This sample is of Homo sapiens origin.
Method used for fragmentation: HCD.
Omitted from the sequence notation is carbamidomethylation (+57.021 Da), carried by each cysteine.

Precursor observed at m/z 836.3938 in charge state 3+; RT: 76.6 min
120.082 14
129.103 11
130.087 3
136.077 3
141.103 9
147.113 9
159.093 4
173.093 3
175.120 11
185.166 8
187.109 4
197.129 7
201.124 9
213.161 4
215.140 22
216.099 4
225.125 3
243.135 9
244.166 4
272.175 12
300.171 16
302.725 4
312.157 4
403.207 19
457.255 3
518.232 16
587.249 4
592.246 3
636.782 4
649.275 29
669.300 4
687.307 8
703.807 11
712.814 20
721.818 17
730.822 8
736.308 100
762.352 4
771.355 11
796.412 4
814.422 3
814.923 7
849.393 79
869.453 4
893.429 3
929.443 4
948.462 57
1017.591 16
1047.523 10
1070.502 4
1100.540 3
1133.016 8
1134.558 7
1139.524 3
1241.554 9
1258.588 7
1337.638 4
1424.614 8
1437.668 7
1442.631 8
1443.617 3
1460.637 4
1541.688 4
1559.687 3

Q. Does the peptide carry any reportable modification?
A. Yes, the following: oxidation on M5.

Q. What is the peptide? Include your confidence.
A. ELSQM(ox)QSHISDTSVVLSMDNNR
Probability: 0.99

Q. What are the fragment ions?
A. 175.120 y1+ | 185.166 int. VL-CO | 187.109 int. SV | 201.124 int. LS | 213.161 int. VL | 215.140 a2+ | 216.099 int. SQ | 225.125 b2-H2O+ | 243.135 b2+ | 312.157 b3-H2O+ | 403.207 y3+ | 518.232 y4+ | 587.249 b5-H2O+ | 636.782 b11++ | 649.275 y5+ | 687.307 b12++ | 721.818 b13-H2O++ | 730.822 b13++ | 736.308 y6+ | 771.355 b14-H2O++ | 849.393 y7+ | 948.462 y8+ | 1047.523 y9+ | 1070.502 b9+ | 1133.016 y20++ | 1134.558 y10+ | 1139.524 b10-H2O+ | 1437.668 y13+ | 1442.631 b13-H2O+ | 1443.617 b13-NH3+ | 1460.637 b13+ | 1541.688 b14-H2O+

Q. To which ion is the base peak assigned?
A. The peak at m/z 736.308 belongs to y6+, i.e. the last 6 residues (SMDNNR), charge 1+.